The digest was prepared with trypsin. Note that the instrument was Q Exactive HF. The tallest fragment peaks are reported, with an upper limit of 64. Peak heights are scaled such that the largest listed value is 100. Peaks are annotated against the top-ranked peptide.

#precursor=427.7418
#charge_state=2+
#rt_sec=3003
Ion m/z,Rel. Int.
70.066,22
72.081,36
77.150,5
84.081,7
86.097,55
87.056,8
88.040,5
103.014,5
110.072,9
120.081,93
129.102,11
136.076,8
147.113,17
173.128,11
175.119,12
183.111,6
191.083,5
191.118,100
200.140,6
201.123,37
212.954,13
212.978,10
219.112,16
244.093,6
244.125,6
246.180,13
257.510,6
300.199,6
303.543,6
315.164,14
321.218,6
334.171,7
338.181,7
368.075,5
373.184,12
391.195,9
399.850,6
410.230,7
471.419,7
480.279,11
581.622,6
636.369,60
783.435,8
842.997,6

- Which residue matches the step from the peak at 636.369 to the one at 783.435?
  A gap of 147.066 fits phenylalanine (F), residue mass 147.068.

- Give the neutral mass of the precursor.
  853.469 Da. Working: subtract the proton mass 1.00728 from the m/z, then multiply by 2.

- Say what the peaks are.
  y1+ (147.113), y2+ (246.180), y4+ (480.279), y6+ (636.369), y7+ (783.435), b2+ (219.112), y1-H2O+ (129.102), a2+ (191.118), int FGVS (391.195), immonium V (72.081), immonium K-NH3 (84.081), immonium F (120.081)

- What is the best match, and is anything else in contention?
  AFGVSFVK (95%)

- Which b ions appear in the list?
  b2.

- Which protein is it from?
  Dedicator of cytokinesis 5 (DOCK5, A0A3Q1MC59), residues 546 to 553.

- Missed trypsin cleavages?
  None.